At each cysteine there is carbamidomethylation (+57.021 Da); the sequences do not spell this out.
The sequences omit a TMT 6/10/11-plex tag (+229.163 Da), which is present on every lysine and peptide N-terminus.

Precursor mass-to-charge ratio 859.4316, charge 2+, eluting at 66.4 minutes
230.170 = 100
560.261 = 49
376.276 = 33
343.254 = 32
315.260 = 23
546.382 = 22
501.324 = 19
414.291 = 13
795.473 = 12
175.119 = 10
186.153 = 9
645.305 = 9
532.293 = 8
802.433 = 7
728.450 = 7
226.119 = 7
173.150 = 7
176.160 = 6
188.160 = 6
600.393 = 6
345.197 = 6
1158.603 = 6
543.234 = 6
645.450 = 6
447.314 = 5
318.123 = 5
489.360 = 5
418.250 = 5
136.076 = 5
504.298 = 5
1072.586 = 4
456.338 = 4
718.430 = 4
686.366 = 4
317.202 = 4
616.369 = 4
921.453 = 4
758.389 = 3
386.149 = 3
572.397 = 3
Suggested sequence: LLCEGLQDPQCR 0.99
Theoretical neutral mass: 1716.8490 Da | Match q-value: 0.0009 | Protein match: Ribonuclease inhibitor (Rnh1, Q91VI7) | Location: 127-138 | Organism: Mus musculus | Observed mass: 1716.849 Da
Ions assigned: 230.170 = whole tag, 560.261 = y4, 343.254 = b1, 315.260 = a1, 175.119 = y1, 802.433 = b5, 1158.603 = b8, 543.234 = y4-NH3, 318.123 = y2-NH3, 456.338 = b2, 616.369 = b3, 386.149 = int PQC

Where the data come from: Taxon: Mus musculus. Conditions of this sample: material: liver. enzyme=trypsin. MS instrument: Q Exactive HF.